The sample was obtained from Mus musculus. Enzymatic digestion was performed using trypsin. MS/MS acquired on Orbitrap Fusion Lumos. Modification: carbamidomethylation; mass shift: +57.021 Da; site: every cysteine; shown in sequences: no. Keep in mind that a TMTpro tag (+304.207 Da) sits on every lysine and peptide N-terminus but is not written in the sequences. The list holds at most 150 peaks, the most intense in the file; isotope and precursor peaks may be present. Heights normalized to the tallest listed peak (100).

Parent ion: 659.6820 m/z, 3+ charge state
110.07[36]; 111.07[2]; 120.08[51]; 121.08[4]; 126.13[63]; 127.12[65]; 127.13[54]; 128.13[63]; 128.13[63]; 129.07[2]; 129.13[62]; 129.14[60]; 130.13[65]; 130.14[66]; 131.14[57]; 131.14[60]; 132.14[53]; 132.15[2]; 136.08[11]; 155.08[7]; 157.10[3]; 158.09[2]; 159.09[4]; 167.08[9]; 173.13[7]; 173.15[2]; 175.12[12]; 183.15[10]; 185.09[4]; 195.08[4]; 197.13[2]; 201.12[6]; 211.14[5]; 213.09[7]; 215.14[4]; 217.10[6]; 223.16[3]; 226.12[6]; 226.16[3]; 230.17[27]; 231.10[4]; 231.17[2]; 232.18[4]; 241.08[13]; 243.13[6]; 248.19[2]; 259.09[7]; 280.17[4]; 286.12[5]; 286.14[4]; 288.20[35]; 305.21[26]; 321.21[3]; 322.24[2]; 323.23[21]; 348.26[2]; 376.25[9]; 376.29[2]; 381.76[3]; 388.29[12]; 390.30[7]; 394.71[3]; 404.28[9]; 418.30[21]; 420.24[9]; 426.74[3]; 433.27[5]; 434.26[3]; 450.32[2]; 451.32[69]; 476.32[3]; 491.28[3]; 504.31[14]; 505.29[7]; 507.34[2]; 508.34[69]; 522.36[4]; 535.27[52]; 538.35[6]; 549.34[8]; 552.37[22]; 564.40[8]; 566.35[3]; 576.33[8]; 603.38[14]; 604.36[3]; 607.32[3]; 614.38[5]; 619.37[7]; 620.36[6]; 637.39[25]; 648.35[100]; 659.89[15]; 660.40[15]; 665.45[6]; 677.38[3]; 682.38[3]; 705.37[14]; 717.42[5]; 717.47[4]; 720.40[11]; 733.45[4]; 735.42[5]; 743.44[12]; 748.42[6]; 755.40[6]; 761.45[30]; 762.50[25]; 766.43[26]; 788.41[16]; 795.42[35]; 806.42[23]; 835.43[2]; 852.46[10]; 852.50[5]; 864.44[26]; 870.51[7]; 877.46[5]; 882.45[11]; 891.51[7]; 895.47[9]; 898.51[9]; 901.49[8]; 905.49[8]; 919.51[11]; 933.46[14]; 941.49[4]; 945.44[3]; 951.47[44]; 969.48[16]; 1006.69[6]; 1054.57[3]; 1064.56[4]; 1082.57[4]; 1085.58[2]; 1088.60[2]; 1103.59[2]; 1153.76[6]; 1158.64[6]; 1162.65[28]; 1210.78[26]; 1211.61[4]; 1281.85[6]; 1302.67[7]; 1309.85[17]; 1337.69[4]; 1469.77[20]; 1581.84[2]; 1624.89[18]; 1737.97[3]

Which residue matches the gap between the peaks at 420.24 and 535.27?
The difference is 115.03, which corresponds to aspartate (D), residue mass 115.03.

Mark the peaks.
* 451.32 = y1+ +K
* 226.16 = y1++
* 508.34 = y2+ +G
* 637.39 = y3+ +E
* 766.43 = y4+ +E
* 895.47 = y5+ +E
* 420.24 = b1+ +D
* 535.27 = b2+ +D
* 648.35 = b3+ +I
* 795.42 = b4+ +F
* 882.45 = b5+ +S
* 969.48 = b6+ +S
* 1082.57 = b7+ +L
* 1211.61 = b8+ +E
* 619.37 = y3-H2O+
* 748.42 = y4-H2O+
* 877.46 = y5-H2O+
* 864.44 = b5-H2O+
* 951.47 = b6-H2O+
* 1064.56 = b7-H2O+
* 620.36 = a3+
* 941.49 = a6+
* 1054.57 = a7+
* 173.13 = int SL-CO
* 201.12 = int SL
* 215.14 = int LE-CO
* 231.10 = int EE-CO
* 241.08 = int EE-H2O
* 243.13 = int LE
* 259.09 = int EE
* 120.08 = imm(F)
* 305.21 = tag ion
* 126.13 = reporter
* 127.12 = reporter
* 127.13 = reporter
* 128.13 = reporter
* 128.13 = reporter
* 129.13 = reporter
* 129.14 = reporter
* 130.13 = reporter
* 130.14 = reporter
* 131.14 = reporter
* 131.14 = reporter
* 132.14 = reporter
* 132.15 = reporter
* 121.08 = imm(F) iso1

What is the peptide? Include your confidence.
DDIFSSLEEEGK
Confidence: very strong
Close rivals: none found

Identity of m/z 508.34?
m/z 508.34 is y2+: the last 2 residues (GK), charge 1+.

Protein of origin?
Emerin (Emd, O08579), residues 137 to 148.